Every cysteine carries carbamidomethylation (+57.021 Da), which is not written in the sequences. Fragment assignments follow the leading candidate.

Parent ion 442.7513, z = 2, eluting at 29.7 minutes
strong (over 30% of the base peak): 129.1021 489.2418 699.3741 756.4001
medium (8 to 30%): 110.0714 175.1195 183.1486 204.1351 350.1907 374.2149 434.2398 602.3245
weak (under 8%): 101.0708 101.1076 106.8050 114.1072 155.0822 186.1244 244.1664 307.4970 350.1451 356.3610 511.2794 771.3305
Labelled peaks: 175.1195 -> y1+ +R, 374.2149 -> y4+ +AAG, 489.2418 -> y5+ +D, 602.3245 -> y6+ +I, 699.3741 -> y7+ +P, 350.1907 -> y7++, 756.4001 -> y8+ +G, 186.1244 -> b2+ +KG, 511.2794 -> b5+ +PID, 101.1076 -> a1+, 434.2398 -> p-NH3++, 155.0822 -> int. GP
Proposed sequence: KGPIDAAGR (secure, 99%)
Elemental formula: C37H65N13O12
Precursor mass error: +0.5 ppm
Intensity explained: 69%
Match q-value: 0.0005
Peptide ends: one end was not made by the enzyme
Residues whose order the peaks leave open: A6-G8

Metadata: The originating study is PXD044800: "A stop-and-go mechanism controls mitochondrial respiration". Organism(s): Saccharomyces cerevisiae. Recorded for this sample: material: mitochondria. The digest was prepared with trypsin. Acquisition instrument: Orbitrap Exploris 480.